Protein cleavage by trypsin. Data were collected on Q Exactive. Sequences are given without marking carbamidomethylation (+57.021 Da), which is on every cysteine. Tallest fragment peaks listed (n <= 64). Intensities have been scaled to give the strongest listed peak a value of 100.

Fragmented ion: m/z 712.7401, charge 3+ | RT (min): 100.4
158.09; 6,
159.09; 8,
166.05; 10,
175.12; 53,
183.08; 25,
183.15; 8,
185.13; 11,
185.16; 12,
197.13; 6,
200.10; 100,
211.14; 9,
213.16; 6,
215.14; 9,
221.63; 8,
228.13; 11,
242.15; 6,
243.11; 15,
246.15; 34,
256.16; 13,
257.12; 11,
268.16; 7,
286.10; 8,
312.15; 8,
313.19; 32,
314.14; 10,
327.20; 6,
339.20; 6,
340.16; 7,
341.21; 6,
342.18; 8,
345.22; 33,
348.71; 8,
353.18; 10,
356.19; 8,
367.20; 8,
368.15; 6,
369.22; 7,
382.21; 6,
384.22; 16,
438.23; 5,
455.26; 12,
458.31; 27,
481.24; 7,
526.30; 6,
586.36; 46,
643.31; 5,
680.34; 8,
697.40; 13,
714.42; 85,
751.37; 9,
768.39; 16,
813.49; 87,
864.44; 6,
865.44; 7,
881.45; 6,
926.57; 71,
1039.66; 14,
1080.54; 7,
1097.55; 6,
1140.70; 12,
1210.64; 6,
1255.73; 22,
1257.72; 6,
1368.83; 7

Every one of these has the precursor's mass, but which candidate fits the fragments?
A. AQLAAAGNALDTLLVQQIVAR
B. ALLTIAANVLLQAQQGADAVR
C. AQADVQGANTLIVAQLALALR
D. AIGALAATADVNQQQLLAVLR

It's A: AQLAAAGNALDTLLVQQIVAR.

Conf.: 0.99
Identified fragments:
* 158.09 = y1-NH3
* 175.12 = y1
* 183.08 = b2-NH3
* 185.13 = internal-LA
* 185.16 = internal-LV-CO
* 197.13 = internal-TL-H2O
* 200.10 = b2
* 213.16 = internal-LV
* 215.14 = internal-TL
* 228.13 = internal-VQ
* 242.15 = internal-QL
* 243.11 = internal-AGN
* 246.15 = y2
* 256.16 = internal-LAA
* 257.12 = internal-QQ
* 313.19 = b3
* 314.14 = internal-AAGN
* 327.20 = internal-LAAA
* 341.21 = internal-LVQ
* 345.22 = y3
* 356.19 = internal-VQQ
* 367.20 = b4-NH3
* 384.22 = b4
* 438.23 = b5-NH3
* 455.26 = b5
* 458.31 = y4
* 526.30 = b6
* 586.36 = y5
* 680.34 = b8-NH3
* 697.40 = y6-NH3
* 714.42 = y6
* 751.37 = b9-NH3
* 768.39 = b9
* 813.49 = y7
* 926.57 = y8
* 1039.66 = y9
* 1080.54 = b12-NH3
* 1097.55 = b12
* 1140.70 = y10
* 1210.64 = b13
* 1255.73 = y11